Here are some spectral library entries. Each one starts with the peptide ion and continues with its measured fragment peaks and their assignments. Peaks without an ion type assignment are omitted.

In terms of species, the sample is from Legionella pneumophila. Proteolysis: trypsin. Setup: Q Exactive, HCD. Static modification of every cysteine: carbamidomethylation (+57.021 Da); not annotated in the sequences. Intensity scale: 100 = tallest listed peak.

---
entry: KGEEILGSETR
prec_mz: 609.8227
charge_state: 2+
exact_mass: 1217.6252
mz: [101.108,169.098,175.119,186.124,259.141,276.167,297.156,298.140,315.167,316.114,426.199,427.184,429.198,444.209,492.243,529.299,539.283,549.264,557.294,600.818,601.308,642.383,662.348,670.379,775.432,904.475,943.474,1033.518,1072.528,1090.540]
height: [7,5,26,14,6,69,11,11,19,10,9,7,6,11,7,15,5,70,18,9,20,8,79,17,40,32,17,23,5,100]
assignment: ["a1","b2-NH3","y1","b2","y2-NH3","y2","b3-H2O","b3-NH3","b3","internal GEE","b4-H2O","b4-NH3","internal GEEI","b4","y4","a5","b5-H2O","y5","b5","prec-H2O(2+)","prec-NH3(2+)","a6","y6","b6","y7","y8","b9","y9","y10-H2O","y10"]
Confidence: 99%